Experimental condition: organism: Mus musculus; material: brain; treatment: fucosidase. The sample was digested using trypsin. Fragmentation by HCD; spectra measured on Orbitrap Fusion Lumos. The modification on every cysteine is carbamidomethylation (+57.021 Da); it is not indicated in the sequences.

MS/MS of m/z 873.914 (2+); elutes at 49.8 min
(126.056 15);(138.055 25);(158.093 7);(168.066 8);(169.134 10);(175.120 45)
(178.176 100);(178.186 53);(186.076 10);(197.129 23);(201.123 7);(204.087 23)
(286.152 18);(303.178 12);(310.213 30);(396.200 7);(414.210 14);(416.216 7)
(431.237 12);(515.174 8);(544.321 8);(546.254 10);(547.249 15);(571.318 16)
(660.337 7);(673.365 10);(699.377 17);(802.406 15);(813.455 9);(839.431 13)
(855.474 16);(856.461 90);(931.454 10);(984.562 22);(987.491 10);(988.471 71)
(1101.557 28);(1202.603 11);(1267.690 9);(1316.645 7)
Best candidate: LSDDNTIGQ(deam)EEIQQR 99%
Calculated mass: 1745.8068 Da
Backbone bonds with an ion: 12 of 14
From protein: Spectrin alpha chain, non-erythrocytic 1 (Sptan1, P16546)
Organism: Mus musculus
Order taken from the database: L1-S2
Fragment ions: {"988.47": "y_8", "175.12": "y_1", "1101.56": "y_9", "286.15": "y_2-NH3", "802.41": "y_6", "414.21": "y_3-NH3", "431.24": "y_3", "303.18": "y_2", "1202.60": "y_10", "673.37": "y_5", "931.45": "y_7", "544.32": "y_4", "158.09": "y_1-NH3", "201.12": "b_2", "1316.65": "y_11"}